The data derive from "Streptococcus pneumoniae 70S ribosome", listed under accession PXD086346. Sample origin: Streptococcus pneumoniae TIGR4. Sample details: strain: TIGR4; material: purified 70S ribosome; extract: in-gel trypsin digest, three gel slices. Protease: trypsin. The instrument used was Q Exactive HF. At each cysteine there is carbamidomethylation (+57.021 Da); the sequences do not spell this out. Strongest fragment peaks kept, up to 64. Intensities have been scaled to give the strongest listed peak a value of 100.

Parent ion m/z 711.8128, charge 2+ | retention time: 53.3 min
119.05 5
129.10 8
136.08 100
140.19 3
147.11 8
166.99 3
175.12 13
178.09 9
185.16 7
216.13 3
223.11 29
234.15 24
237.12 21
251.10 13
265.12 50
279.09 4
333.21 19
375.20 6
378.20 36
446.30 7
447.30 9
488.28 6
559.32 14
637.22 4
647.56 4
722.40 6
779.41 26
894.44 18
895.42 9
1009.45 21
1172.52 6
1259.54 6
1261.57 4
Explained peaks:
175.12: y(1)
375.20: y(3)
488.28: y(4)
559.32: y(5)
722.40: y(6)
779.41: y(7)
894.44: y(8)
1009.45: y(9)
1172.52: y(10)
1259.54: y(11)
251.10: b(2)
223.11: a(2)
279.09: internal-YD
136.08: imm Y
Candidate peptides:
  YSYDDGYALAER: 0.99
Elemental formula: C63H87N15O23
Bonds covered: 10 of 11
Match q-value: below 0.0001
Protein match: Catabolite control protein A (ccpA, A0A0H2URS9)
Measured neutral mass: 1421.611 Da